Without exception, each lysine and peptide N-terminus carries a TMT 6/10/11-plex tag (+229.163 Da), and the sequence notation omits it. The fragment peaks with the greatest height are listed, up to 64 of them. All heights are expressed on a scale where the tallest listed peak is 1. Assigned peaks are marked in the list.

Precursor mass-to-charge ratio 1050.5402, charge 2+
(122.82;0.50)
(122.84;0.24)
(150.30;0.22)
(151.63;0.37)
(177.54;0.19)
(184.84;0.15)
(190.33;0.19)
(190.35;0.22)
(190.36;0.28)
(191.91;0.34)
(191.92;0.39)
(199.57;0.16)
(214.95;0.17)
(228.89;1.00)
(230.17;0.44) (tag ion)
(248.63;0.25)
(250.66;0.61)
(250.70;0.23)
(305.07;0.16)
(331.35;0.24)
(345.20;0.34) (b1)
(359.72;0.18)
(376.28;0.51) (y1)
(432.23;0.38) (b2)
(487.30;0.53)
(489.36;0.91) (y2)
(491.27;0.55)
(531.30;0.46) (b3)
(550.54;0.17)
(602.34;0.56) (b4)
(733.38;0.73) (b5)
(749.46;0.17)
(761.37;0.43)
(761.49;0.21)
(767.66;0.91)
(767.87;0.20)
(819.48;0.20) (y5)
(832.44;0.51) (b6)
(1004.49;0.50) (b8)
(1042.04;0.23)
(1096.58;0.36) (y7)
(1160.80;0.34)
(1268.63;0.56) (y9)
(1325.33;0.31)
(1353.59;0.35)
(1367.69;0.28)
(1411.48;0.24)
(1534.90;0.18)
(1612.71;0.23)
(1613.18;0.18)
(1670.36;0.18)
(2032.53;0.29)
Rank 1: DSVAMVGDNYNTDIK
Probability correct: 99%
Mods: only the fixed ones
Error: +2.3 ppm
Explained intensity: 35%
Bond coverage: 10 of 14
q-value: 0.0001
Measured neutral mass: 2099.066 Da
Order not fixed by the main ion series: G7-D8, N9-Y10, N11-D13

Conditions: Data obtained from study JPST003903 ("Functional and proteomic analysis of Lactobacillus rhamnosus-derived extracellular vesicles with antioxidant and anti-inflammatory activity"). The origin of the sample is Lacticaseibacillus rhamnosus. The sample: strain: BS-Pro-8 (KCTC 15876BP); material: bacterial vesicles (extracellular vesicles and cell-derived vesicles, pooled); method: TMT 6-plex, nano-LC C18, Orbitrap Exploris 480; tmt channels: extracellular vesicles and cell-derived vesicles. The proteins were cleaved with trypsin. Spectra were acquired by HCD fragmentation.